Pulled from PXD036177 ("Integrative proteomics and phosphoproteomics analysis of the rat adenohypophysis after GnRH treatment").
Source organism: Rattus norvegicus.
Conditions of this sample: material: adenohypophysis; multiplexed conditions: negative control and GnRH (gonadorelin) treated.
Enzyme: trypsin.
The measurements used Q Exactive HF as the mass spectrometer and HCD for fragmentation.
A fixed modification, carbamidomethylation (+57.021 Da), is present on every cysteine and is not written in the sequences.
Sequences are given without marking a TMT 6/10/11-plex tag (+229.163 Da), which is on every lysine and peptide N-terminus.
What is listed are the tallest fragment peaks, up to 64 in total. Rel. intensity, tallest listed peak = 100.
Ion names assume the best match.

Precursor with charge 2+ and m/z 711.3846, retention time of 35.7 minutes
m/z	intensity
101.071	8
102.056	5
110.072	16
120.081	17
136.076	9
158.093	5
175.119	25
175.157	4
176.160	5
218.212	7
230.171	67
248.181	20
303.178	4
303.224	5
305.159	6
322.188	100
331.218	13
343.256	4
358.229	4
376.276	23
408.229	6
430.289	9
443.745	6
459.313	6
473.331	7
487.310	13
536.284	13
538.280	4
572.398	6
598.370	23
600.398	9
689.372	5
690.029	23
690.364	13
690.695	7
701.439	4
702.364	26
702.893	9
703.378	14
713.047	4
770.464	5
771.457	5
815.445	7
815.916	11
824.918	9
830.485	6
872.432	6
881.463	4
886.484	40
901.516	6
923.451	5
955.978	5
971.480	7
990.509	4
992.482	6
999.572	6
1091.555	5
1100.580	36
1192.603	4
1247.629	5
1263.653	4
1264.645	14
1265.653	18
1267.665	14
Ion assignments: 175.119 [y1], 322.188 [y2], 536.284 [y4], 992.482 [y9], 1091.555 [y10], 331.218 [b1], 430.289 [b2], 487.310 [b3], 600.398 [b4], 771.457 [b6], 886.484 [b7], 1100.580 [b9], 158.093 [y1-NH3], 305.159 [y2-NH3], 303.224 [a1], 459.313 [a3], 572.398 [a4], 120.081 [imm. F], 230.171 [whole tag]
Potential peptides:
1. TVGIGNDVDFR, near certain, 99%
Calculated mass: 1420.7513 Da
Error: +2.3 ppm
Share of listed intensity explained: 49%
Precursor neutral mass: 1420.755 Da
Specificity: one end was not made by the enzyme